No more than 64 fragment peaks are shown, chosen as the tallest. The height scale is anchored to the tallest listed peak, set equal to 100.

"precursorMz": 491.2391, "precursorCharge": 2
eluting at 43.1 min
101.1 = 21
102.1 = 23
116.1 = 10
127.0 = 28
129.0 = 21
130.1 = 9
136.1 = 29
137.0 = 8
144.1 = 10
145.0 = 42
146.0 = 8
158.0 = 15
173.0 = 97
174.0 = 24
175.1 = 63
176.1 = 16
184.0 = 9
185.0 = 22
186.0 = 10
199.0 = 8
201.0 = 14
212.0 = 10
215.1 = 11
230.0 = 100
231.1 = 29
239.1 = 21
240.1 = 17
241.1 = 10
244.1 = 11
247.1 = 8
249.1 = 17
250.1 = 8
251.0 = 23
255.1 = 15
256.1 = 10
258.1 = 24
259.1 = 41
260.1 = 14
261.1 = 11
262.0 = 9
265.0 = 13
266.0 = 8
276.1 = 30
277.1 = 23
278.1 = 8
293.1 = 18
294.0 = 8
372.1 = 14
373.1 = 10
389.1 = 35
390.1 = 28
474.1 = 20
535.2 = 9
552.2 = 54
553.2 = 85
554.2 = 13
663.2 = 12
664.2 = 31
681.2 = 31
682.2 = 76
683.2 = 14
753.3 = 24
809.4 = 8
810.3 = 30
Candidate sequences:
1. DGGAEYLTR | 99%
Modified residues: none
Formula: C41H64N12O16
Monoisotopic mass: 980.4563 Da
Precursor error: +7.5 ppm
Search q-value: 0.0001
Source protein: Putative major head protein (ORF122, F1D1E5)
Protein positions: 230-238
Order not shown by the fragments: D1-G2
Peak labels: 136.1 [Imm-Y] | 145.0 [a_2] | 158.0 [y_1-NH3] | 173.0 [b_2] | 175.1 [y_1] | 212.0 [b_3-H2O] | 230.0 [b_3] | 258.1 [y_2-H2O] | 259.1 [y_2-NH3] | 276.1 [y_2] | 389.1 [y_3] | 552.2 [y_4] | 681.2 [y_5] | 809.4 [y_7]

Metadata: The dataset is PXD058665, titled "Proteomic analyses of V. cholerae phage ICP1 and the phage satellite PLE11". Species listed for the study: Vibrio cholerae O1 biovar El Tor str. N16961 and Vibrio phage ICP1_2006_E. Sample conditions: strain: ICP1_2006_Dha_E deltaCRISPR deltacas2-3; material: purified ICP1 virions; genotype: PLE-negative host; treatment: infection with ICP1_2006_Dha_E deltaCRISPR deltacas2-3 at MOI 2.5. Cleaved with trypsin. Peptides were fragmented with HCD and the spectra were recorded on Orbitrap Fusion Lumos. Fragment tolerance: 0.5 m/z.